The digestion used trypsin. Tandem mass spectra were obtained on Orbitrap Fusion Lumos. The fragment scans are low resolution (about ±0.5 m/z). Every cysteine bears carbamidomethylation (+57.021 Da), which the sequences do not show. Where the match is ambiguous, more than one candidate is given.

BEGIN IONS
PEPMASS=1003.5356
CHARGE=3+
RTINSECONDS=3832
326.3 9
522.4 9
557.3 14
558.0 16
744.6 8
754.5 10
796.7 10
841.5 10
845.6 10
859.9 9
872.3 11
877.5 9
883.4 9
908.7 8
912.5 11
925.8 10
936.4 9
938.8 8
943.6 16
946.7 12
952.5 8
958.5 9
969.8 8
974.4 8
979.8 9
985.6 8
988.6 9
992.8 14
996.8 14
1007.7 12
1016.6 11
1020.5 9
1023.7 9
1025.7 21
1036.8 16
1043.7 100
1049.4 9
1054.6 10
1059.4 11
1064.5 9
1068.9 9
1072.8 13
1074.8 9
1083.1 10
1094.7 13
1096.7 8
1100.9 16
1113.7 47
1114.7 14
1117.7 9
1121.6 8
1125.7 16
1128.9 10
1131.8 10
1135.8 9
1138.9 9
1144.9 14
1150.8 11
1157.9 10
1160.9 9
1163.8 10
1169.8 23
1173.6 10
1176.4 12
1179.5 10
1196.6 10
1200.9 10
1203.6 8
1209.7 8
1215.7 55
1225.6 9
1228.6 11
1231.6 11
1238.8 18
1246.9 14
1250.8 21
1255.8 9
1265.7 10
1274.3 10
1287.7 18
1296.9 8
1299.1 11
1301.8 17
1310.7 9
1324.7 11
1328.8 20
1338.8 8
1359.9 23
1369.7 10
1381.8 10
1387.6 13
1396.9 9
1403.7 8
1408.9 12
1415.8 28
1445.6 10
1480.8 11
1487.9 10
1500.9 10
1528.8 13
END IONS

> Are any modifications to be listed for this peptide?
No, there is none to report.

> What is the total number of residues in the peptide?
Residues: 31.

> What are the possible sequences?
  GVDPSKVASALSPDGVLSITAPTTGQAALER, very high, 99%

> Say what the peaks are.
y7 = 744.6 | y8 = 845.6 | y10 = 1043.7 | y11 = 1114.7 | y11++ = 558.0 | y12 = 1215.7 | y13 = 1328.8 | y14 = 1415.8 | y15 = 1528.8 | y20++ = 992.8 | y21++ = 1049.4 | y24++ = 1163.8 | b8 = 754.5 | b9 = 841.5 | b10 = 912.5 | b11 = 1025.7 | b13 = 1209.7 | b14 = 1324.7 | b15 = 1381.8 | b16 = 1480.8 | b26++ = 1225.6 | b28++ = 1296.9 | y13-H2O = 1310.7 | b12-H2O = 1094.7

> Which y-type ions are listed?
y7, y8, y10, y11, y12, y13, y14, y15, y20, y21 and y24.

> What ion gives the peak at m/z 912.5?
The signal at m/z 912.5 corresponds to b10, namely the first 10 residues (GVDPSKVASA), charge 1+.

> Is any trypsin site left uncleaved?
1: after K6.